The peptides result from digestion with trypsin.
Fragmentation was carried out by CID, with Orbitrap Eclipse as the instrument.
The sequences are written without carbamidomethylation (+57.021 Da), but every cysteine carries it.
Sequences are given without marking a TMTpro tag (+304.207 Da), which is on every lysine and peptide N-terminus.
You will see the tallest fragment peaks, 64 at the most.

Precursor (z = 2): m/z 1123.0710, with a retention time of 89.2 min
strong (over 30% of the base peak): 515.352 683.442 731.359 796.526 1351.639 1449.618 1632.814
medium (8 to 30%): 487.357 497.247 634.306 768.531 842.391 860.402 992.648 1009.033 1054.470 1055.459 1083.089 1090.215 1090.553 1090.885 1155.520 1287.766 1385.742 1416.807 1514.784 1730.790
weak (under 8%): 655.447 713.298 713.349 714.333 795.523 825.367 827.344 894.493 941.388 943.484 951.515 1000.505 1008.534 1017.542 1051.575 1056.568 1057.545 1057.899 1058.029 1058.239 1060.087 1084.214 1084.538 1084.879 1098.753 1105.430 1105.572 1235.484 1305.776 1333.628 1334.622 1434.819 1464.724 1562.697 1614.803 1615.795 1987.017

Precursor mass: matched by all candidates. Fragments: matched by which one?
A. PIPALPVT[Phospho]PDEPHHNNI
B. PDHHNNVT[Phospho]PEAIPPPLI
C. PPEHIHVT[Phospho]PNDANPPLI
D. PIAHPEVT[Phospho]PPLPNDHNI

Answer A: PIPALPVT[Phospho]PDEPHHNNI.

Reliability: 99%
Peak labels: {"b5": 796.526, "b2": 515.352, "y12-H3PO4": 1351.639, "y6": 731.359, "y12": 1449.618, "b4": 683.442, "y15-H3PO4": 1632.814, "b10": 1385.742, "y7-H2O": 842.391, "b11": 1514.784, "y7": 860.402, "y15": 1730.790, "a2": 487.357, "b7": 992.648, "b11-H3PO4": 1416.807, "y9-NH3": 1055.459, "y10-H3PO4": 1155.520, "b16-H3PO4²⁺ isotope": 1009.033, "a5": 768.531, "b10-H3PO4": 1287.766, "y5": 634.306, "y4": 497.247, "y9-H2O": 1054.470, "b14-H3PO4²⁺": 894.493, "b16-H3PO4²⁺": 1008.534, "b15-H3PO4²⁺": 951.515, "y6-NH3": 714.333, "y13-H3PO4": 1464.724, "a4": 655.447, "b15²⁺": 1000.505, "b14²⁺": 943.484, "y13": 1562.697, "PDEPHH internal": 713.298, "y10-H2O": 1235.484}